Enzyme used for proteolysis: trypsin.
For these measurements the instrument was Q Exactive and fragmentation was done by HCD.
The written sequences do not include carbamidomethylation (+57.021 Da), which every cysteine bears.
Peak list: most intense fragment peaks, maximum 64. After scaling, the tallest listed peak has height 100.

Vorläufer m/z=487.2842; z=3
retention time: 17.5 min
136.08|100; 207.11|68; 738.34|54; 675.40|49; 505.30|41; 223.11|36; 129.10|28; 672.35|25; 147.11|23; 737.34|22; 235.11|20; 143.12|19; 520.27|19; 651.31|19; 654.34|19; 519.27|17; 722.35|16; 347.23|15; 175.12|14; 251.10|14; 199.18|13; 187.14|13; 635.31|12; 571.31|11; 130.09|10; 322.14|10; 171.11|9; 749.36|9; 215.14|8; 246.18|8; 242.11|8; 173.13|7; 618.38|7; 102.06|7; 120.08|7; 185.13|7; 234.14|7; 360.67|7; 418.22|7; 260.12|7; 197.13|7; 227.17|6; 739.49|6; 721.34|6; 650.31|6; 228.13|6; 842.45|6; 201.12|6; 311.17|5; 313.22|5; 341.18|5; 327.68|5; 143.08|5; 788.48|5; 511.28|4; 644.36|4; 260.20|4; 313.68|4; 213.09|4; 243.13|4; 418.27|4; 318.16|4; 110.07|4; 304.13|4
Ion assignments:
  147.11 y1 +K
  246.18 y2 +V
  347.23 y3 +T
  418.27 y4 +A
  505.30 y5 +S
  618.38 y6 +I
  675.40 y7 +G
  788.48 y8 +L
  313.22 b3 +KAI
  571.31 b5 +EE
  672.35 b6 +T
  842.45 b8 +LG
  129.10 y1-H2O
  130.09 y1-NH3
  201.12 y4-NH3^2
  654.34 b6-H2O
  327.68 b6-H2O^2
  644.36 a6
  242.11 SAT-H2O internal
  260.12 SAT internal
  102.06 immonium E
Suggested sequence: KAIEETLGISATVK
Certainty: 99%
Lower-ranked matches: none in contention
Modified residues: none
Error: +1.0 ppm
Explained intensity: 32%
Cleavages seen: 10 of 13
From protein: Phenylacetate-coenzyme A ligase (Cthe_0615, A3DD21)
Protein's organism: Acetivibrio thermocellus
Measured neutral mass: 1458.831 Da
Stretches of unproven order: K1-I3